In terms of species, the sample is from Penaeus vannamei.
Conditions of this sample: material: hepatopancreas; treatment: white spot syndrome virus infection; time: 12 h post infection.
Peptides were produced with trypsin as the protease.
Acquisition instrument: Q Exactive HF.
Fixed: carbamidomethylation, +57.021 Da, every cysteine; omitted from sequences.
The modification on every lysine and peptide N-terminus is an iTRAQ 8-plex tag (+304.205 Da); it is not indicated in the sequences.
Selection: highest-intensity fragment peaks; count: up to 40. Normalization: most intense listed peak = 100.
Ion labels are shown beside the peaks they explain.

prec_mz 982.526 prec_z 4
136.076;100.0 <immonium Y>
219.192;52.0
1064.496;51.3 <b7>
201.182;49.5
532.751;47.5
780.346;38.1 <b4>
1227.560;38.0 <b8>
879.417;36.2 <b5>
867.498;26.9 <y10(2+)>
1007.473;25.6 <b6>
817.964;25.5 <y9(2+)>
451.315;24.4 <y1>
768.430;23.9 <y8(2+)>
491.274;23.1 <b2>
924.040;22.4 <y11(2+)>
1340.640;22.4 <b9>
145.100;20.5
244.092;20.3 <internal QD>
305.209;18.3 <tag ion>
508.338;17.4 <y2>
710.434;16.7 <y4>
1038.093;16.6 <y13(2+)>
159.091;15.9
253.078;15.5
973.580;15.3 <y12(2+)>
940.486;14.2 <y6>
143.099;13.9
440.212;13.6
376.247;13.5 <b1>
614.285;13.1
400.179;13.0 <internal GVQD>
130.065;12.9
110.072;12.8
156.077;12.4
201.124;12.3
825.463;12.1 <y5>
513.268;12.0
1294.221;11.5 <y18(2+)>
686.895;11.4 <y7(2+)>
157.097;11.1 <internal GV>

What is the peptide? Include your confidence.
* ADCEVQGYIGVQDLEVLVVYKDDTTGK - 0.99

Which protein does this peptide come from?
Fibronectin type-III domain-containing protein (C7M84_009145, A0A3R7PHX2), residues 747 to 773.

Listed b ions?
b1, b2, b4, b5, b6, b7, b8 and b9.

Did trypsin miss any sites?
It contains 1, located after K21.

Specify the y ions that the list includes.
y1, y2, y4, y5, y6, y7, y8, y9, y10, y11, y12, y13 and y18.